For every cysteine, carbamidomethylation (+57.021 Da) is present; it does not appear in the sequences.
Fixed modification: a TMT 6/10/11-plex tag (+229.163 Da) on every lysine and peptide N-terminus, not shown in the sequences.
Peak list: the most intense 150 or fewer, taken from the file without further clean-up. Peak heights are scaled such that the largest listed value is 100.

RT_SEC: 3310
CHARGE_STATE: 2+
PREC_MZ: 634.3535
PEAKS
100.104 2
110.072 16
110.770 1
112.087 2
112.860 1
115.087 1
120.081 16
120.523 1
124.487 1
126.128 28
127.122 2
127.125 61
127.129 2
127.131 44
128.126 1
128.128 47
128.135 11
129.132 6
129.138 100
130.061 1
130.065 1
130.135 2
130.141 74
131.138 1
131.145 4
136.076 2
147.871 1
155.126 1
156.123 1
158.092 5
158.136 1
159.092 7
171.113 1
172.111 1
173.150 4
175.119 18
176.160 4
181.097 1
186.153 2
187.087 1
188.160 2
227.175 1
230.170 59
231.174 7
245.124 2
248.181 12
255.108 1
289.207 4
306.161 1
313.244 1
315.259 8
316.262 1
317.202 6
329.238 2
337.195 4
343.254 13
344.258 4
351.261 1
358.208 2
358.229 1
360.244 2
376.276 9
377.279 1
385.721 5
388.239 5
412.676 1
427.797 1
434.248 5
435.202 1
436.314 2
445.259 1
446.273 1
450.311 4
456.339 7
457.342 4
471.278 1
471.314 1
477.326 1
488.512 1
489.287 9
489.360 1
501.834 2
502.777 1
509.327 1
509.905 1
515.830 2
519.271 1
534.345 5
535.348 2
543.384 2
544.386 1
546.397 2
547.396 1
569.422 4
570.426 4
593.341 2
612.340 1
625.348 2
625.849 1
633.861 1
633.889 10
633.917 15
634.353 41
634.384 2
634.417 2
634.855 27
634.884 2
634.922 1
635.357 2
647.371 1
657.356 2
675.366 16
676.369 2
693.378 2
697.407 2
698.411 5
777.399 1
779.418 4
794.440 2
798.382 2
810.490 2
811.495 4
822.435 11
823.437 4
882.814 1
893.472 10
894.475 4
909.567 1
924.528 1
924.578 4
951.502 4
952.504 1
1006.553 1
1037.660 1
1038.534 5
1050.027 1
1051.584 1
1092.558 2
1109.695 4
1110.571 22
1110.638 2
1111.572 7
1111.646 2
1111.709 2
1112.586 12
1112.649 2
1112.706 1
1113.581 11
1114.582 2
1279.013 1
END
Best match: SATWFALSR - 99%
PTMs: only the fixed ones; Chemical formula: C56[13C]4H91N14[15N]O15; Precursor mass error: +0.1 ppm; Backbone bonds with an ion: 8 of 8; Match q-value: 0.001; From protein: Sodium/potassium-transporting ATPase subunit alpha-1 (Atp1a1, Q8VDN2); Organism: Mus musculus; Precursor neutral mass: 1266.692 Da; Peptide ends: one end was not made by the enzyme; Order not shown by the fragments: none
Interpreted peaks:
112.087: imm(R-NH3)
120.081: imm(F)
126.128: tag reporter
127.122: tag reporter
127.125: tag reporter
127.129: tag reporter
127.131: tag reporter
128.126: tag reporter
128.128: tag reporter
128.135: tag reporter
129.132: tag reporter
129.138: tag reporter
130.135: tag reporter
130.141: tag reporter
131.138: tag reporter
131.145: tag reporter
158.092: y1-NH3
159.092: imm(W)
175.119: y1
230.170: cleaved tag
231.174: cleaved tag isotope
245.124: y2-NH3
289.207: a1
317.202: b1
358.208: y3-NH3
360.244: a2
388.239: b2
435.202: int(TWF)
446.273: y4
471.278: b3-H2O
489.287: b3
593.341: y5
625.348: prec-H2O++
625.849: prec-H2O++ isotope
634.353: prec++
634.855: prec++ isotope
635.357: prec++ 2nd isotope
647.371: a4
657.356: b4-H2O
675.366: b4
676.369: b4 isotope
779.418: y6
794.440: a5
822.435: b5
823.437: b5 isotope
893.472: b6
894.475: b6 isotope
951.502: y8
952.504: y8 isotope
1006.553: b7

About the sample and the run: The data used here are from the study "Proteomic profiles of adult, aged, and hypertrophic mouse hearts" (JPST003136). Source species: Mus musculus. Sample details: strain: C57BL/6J; material: heart left ventricle. Digest: trypsin. Note that the data were acquired on Q Exactive with HCD fragmentation.